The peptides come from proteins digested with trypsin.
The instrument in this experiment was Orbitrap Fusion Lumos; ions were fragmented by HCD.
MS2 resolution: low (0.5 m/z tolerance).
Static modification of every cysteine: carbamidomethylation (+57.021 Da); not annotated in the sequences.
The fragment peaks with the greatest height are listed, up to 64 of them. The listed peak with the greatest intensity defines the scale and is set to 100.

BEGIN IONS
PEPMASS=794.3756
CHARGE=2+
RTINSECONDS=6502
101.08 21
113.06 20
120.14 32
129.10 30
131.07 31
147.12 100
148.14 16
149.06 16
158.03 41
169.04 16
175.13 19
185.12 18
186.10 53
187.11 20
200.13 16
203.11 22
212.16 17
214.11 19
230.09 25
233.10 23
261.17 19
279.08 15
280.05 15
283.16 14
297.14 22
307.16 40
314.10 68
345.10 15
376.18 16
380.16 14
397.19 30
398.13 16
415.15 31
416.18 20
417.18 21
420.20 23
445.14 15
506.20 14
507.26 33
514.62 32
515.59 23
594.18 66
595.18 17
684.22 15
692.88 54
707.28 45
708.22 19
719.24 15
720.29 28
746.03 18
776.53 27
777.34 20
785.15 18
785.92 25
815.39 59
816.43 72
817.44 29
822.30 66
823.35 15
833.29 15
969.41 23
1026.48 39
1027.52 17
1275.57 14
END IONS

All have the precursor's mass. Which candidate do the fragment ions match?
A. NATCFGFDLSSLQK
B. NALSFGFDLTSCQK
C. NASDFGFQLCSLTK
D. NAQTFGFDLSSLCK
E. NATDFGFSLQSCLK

Answer: D
In terms of matched b and y ions, the counts are 4 for A, 2 for B, 2 for C, 12 for D and 5 for E.

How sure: very strong, 99%
Peak identities: 147.12: y1, 307.16: y2, 420.20: y3, 507.26: y4, 594.18: y5, 707.28: y6, 822.30: y7, 969.41: y8, 1026.48: y9, 186.10: b2, 314.10: b3, 415.15: b4, 129.10: y1-18, 169.04: b2-17, 297.14: b3-17, 397.19: b4-18, 158.03: a2, 785.15: prec-18(2+), 120.14: immonium F, 595.18: y5+i, 708.22: y6+i, 823.35: y7+i, 1027.52: y9+i